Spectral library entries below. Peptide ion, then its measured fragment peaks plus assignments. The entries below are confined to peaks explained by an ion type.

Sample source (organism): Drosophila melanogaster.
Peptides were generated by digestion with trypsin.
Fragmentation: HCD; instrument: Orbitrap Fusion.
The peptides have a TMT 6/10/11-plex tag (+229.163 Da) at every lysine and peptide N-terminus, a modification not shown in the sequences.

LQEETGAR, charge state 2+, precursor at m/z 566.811
157.109	3	y1-18
158.093	36	y1-17
159.077	5	internal TG
175.119	80	y1
212.103	2	internal TGA-18
213.087	5	internal ET-18
229.130	16	y2-17
230.114	6	internal TGA
230.170	100	intact tag
231.098	1	internal ET
240.098	2	internal QE-18
241.082	6	internal EE-18
246.156	5	y2
258.109	7	internal QE
259.093	2	internal EE
286.151	21	y3-17
303.178	11	y3
315.260	33	a1
343.255	46	b1
369.141	2	internal QEE-18
386.215	3	y4-18
387.152	5	internal QEE
387.199	13	y4-17
404.226	60	y4
443.319	6	a2
471.314	37	b2
488.200	2	internal QEET
515.259	3	y5-18
516.243	2	y5-17
533.270	27	y5
557.808	14	parent-18(2+)
572.361	14	a3
583.330	2	b3-17
600.357	45	b3
644.302	2	y6-18
662.313	13	y6
701.406	15	a4
729.401	40	b4
772.361	6	y7-18
773.343	5	y7-17
790.372	26	y7
802.454	5	a5
812.438	3	b5-18
830.449	14	b5
859.475	2	a6
869.461	5	b6-18
887.471	26	b6
930.514	6	a7
958.509	6	b7
Certainty: 0.99

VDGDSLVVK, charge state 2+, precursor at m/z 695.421
201.124	1	internal SL
230.171	100	intact tag
288.084	1	internal DGD
300.193	2	internal SLV
301.245	29	a1
329.240	28	b1
359.251	2	y1-17
373.173	2	internal GDSL
375.116	2	internal DGDS
376.277	67	y1
444.267	55	b2
475.346	45	y2
501.289	5	b3
574.416	22	y3
616.317	50	b4
675.355	4	a5
685.340	3	b5-18
686.420	8	parent-18(2+)
687.501	7	y4
703.349	21	b5
756.522	1	y5-18
774.533	27	y5
788.439	11	a6
798.424	6	b6-18
816.435	32	b6
887.509	5	a7
889.561	2	y6
897.493	1	b7-18
915.504	33	b7
946.582	17	y7
986.578	1	a8
1014.573	13	b8
1061.611	11	y8
Certainty: 0.99